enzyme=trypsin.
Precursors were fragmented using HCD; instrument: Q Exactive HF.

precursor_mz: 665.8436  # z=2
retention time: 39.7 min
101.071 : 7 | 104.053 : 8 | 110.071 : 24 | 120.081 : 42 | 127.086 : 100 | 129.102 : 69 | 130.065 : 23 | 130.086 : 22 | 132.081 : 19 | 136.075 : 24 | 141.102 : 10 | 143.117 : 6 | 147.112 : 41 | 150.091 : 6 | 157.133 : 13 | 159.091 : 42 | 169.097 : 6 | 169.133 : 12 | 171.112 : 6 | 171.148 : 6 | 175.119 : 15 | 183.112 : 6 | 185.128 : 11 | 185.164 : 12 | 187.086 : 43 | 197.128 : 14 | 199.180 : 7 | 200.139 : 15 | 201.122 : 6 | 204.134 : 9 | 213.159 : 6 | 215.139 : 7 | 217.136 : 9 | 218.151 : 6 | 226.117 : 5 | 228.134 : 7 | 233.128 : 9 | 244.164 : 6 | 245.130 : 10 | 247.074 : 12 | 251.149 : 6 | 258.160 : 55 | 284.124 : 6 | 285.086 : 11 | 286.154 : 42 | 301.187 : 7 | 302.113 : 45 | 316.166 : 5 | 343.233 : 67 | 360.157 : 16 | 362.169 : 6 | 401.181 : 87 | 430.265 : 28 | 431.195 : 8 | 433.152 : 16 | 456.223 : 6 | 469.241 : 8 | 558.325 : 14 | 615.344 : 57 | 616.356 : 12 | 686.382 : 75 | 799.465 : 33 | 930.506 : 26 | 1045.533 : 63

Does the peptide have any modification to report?
The answer is no.

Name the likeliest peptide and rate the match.
VWDMLAGGASPVK - 99%

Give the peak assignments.
y1 at 147.11, y3 at 343.23, y4 at 430.27, y6 at 558.33, y7 at 615.34, y8 at 686.38, y9 at 799.47, y10 at 930.51, y11 at 1045.53, b2 at 286.15, b3 at 401.18, y1-H2O at 129.10, y1-NH3 at 130.09, a2 at 258.16, int LA-CO at 157.13, int PV-CO at 169.13, int LA at 185.13, int PV at 197.13, int ML-CO at 217.14, int ML at 245.13, int DM at 247.07, int WD at 302.11, int MLA at 316.17, int DML at 360.16, int DMLA at 431.20, int WDM at 433.15, Imm-M at 104.05, Imm-W at 159.09

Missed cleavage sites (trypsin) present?
Count: 0.

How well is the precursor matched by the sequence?
That is an error of -1.8 ppm, since the calculated m/z is 665.8448.